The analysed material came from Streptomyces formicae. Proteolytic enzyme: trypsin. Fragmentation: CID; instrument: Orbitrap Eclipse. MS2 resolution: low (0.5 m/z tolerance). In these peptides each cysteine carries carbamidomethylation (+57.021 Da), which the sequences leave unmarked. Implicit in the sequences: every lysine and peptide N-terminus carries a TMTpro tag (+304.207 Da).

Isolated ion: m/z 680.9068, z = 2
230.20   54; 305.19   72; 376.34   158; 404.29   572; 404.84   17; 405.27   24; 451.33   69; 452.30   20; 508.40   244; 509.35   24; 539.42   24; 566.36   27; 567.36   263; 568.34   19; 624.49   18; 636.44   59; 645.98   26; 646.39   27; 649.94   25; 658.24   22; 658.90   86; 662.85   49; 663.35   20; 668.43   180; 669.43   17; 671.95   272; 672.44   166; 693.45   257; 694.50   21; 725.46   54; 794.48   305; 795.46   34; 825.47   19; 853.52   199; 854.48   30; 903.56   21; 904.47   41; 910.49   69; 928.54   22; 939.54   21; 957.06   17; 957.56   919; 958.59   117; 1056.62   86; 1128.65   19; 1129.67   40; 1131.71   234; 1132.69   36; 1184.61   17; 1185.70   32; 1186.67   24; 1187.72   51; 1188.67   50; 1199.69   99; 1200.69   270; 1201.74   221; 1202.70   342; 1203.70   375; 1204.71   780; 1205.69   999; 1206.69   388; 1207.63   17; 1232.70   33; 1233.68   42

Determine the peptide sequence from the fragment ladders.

A neutral mass of 1359.799 Da follows from the precursor at m/z 680.9068 with charge 2+.

y ladder as read from the C-terminus, with water plus a proton (19.018) as the base:
y1 451.33: +432.31 = K(+304.21)
y2 508.40: +57.07 = G
y3 636.44: +128.04 = Q
y4 693.45: +57.01 = G
y5 794.48: +101.03 = T
y6 957.56: +163.08 = Y
Delta mass, final y ion to intact peptide (MH+): 403.25 = V with the terminal +304.21

From a start of one proton (1.007), the b ions read from the N-terminal end:
b1 404.29: +403.28 = V with the terminal +304.21
b2 567.36: +163.07 = Y
b3 668.43: +101.07 = T
b4 725.46: +57.03 = G
b5 853.52: +128.06 = Q
b6 910.49: +56.97 = G
From the last b ion to the whole peptide (MH+, less water): 432.31 = K(+304.21)

The matched peptide reads VYTGQGK and has a calculated mass of 1359.801 Da.

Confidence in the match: firm, 99%
Fragment assignments: y6 = 957.56 | b1 = 404.29 | y5 = 794.48 | prec-H2O^2 = 671.95 | b2 = 567.36 | y4 = 693.45 | y2 = 508.40 | b5 = 853.52 | b3 = 668.43 | a1 = 376.34 | y6+i = 958.59 | y1 = 451.33 | b6 = 910.49 | y3 = 636.44 | b4 = 725.46 | y5+i = 795.46 | b5+i = 854.48 | y2+i = 509.35 | a2 = 539.42 | y4+i = 694.50 | y6-H2O = 939.54 | y1+i = 452.30 | b2+i = 568.34 | b3+i = 669.43